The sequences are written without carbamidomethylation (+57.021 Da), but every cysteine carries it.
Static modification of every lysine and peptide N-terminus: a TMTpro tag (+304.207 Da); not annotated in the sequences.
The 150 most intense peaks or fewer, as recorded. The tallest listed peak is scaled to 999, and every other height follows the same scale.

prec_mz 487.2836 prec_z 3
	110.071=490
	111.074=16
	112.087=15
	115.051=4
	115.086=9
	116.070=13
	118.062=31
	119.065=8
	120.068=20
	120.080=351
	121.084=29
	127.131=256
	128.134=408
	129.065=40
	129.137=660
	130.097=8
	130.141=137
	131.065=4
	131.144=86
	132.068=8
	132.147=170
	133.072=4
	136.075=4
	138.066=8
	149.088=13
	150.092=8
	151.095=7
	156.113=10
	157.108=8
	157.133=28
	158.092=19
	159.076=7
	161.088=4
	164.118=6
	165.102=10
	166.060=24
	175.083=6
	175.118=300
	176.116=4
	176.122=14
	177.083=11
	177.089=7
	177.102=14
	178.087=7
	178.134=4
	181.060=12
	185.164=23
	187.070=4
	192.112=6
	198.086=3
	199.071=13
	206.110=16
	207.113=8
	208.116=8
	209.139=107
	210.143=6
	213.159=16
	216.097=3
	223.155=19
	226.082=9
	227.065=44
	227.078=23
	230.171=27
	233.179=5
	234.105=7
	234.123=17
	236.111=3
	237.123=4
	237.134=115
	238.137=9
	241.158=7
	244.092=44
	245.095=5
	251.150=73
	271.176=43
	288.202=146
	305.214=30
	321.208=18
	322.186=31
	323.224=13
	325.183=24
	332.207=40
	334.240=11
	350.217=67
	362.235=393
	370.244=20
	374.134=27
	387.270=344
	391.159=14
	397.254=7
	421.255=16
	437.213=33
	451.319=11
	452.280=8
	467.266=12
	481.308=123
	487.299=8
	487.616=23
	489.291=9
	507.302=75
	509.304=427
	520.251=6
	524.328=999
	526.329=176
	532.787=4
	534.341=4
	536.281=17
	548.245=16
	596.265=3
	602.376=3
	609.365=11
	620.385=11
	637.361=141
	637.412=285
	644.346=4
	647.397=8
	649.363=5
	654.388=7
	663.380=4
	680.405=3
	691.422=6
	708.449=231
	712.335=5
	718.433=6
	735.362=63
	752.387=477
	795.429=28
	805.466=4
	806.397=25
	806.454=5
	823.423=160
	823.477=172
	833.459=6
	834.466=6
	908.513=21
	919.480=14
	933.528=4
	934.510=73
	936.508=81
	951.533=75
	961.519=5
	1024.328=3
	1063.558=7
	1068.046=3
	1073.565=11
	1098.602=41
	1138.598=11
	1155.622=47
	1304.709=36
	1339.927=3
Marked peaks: y1+ +R = 175.12 | y2+ +L = 288.20 | y3+ +V = 387.27 | y4+ +H = 524.33 | y5+ +L = 637.41 | y6+ +A = 708.45 | y7+ +D = 823.48 | y8+ +Q = 951.53 | y9+ +F = 1098.60 | b1+ +G = 362.24 | b2+ +F = 509.30 | b3+ +Q = 637.36 | b4+ +D = 752.39 | b5+ +A = 823.42 | b6+ +L = 936.51 | b7+ +H = 1073.57 | y1-H2O+ = 157.11 | y1-NH3+ = 158.09 | y2-NH3+ = 271.18 | y3-NH3+ = 370.24 | y4-NH3+ = 507.30 | y5-NH3+ = 620.39 | y6-NH3+ = 691.42 | y7-H2O+ = 805.47 | y7-NH3+ = 806.45 | y8-H2O+ = 933.53 | y8-NH3+ = 934.51 | y8-H2O++ = 467.27 | b4-NH3+ = 735.36 | b5-NH3+ = 806.40 | b6-NH3+ = 919.48 | a1+ = 334.24 | a2+ = 481.31 | a3+ = 609.37 | a5+ = 795.43 | a6+ = 908.51 | internal-DA-CO = 159.08 | internal-VL-CO = 185.16 | internal-DA = 187.07 | internal-HV-CO = 209.14 | internal-VL = 213.16 | internal-QD-CO = 216.10 | internal-LH-CO = 223.16 | internal-HV = 237.13 | internal-QD = 244.09 | internal-LH = 251.15 | internal-ALH = 322.19 | internal-LHV = 350.22 | internal-FQD = 391.16 | internal-ALHV = 421.26 | internal-DALH = 437.21 | immonium H = 110.07 | immonium R-NH3 = 112.09 | immonium F = 120.08 | tag ion = 305.21 | reporter ion = 127.13 | reporter ion = 128.13 | reporter ion = 129.14 | reporter ion = 130.14 | reporter ion = 131.14 | reporter ion = 132.15 | immonium H 13C = 111.07 | immonium F 13C = 121.08 | y1+ 13C = 176.12 | internal-HV-CO 13C = 210.14 | internal-HV 13C = 238.14 | internal-QD 13C = 245.10
Best match: GFQDALHVLR, near certain
Calculated mass: 1458.8268 Da | Intensity explained: 88% | Bond coverage: 9 of 9 | Neutral mass: 1458.829 Da | Stretches of unproven order: none

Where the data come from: enzyme=trypsin. Acquisition instrument: Orbitrap Exploris 480. Processing: isotope clusters collapsed and converted to charge 1; other peaks left as measured.